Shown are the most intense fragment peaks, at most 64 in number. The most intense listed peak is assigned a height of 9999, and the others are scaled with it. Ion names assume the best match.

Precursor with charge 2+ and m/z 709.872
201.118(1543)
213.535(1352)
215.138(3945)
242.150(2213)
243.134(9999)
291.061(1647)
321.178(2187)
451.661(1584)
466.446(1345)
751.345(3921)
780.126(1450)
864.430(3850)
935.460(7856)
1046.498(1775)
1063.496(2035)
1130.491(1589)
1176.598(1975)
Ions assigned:
  321.178 y3
  751.345 y7
  864.430 y8
  935.460 y9
  1176.598 y11
  243.134 b2
  1046.498 y10-NH3
  215.138 a2
  242.150 int IQ
ID: LEIQAISDDISSK (90%)
Calculated monoisotopic mass: 1417.7300 Da; Backbone bonds with an ion: 5 of 12; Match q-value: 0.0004; Protein: Cytochrome b6 (petB, P28056); Residues: 19-31

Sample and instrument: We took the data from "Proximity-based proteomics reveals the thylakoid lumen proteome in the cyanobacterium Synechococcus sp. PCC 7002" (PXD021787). The study covers Synechococcus sp. and Picosynechococcus sp. PCC 7002. Experimental condition: strain: PCC 7002; material: cells; medium: A+ medium, 37 °C, continuous light; treatment: biotin-phenol 2.5 mM 30 min then H2O2 10 mM 1 min (APEX2 labelling); extract: streptavidin enrichment of biotinylated proteins, on-bead trypsin digest. Enzyme: trypsin. Analysis was carried out on Q Exactive HF-X. Note that fragments of known charge are reported as if singly charged.